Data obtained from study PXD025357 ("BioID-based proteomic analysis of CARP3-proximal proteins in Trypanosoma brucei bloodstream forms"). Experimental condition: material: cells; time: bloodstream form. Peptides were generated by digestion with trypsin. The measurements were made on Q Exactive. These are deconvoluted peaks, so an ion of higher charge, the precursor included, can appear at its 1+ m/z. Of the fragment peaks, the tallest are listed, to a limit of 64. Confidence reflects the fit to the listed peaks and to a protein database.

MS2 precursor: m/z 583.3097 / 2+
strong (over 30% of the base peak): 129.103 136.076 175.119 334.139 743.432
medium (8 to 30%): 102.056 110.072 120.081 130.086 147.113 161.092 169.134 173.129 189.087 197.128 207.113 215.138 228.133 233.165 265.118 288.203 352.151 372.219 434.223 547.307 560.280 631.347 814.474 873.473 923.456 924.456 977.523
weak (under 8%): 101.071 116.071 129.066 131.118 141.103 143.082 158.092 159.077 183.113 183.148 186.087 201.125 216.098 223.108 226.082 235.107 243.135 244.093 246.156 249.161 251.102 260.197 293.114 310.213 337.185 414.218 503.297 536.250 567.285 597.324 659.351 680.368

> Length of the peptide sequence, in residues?
Peptide length = 11 residues.

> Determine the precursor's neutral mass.
With 1.00728 as the proton mass, (m/z − 1.00728) × 2 = 1164.605 Da.

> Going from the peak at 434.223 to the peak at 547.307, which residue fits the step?
The residue mass of leucine or isoleucine (L/I) is 113.084, which matches the gap of 113.084.

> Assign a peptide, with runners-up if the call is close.
TSYAPVISAEK, probability 0.99

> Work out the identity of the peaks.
{"102.056": "imm. E", "129.103": "y1-H2O", "130.086": "y1-NH3", "136.076": "imm. Y", "147.113": "y1", "159.077": "int. SA", "161.092": "a2", "169.134": "int. PV-CO", "173.129": "int. IS-CO", "183.113": "int. IS-H2O", "189.087": "b2", "197.128": "int. PV", "201.125": "int. IS", "207.113": "int. YA-CO", "223.108": "int. SY-CO", "235.107": "int. YA", "251.102": "int. SY", "310.213": "int. PVI", "334.139": "b3-H2O", "352.151": "b3", "372.219": "y7^2", "434.223": "y4", "547.307": "y5", "597.324": "int. PVISAE", "743.432": "y7", "814.474": "y8", "977.523": "y9"}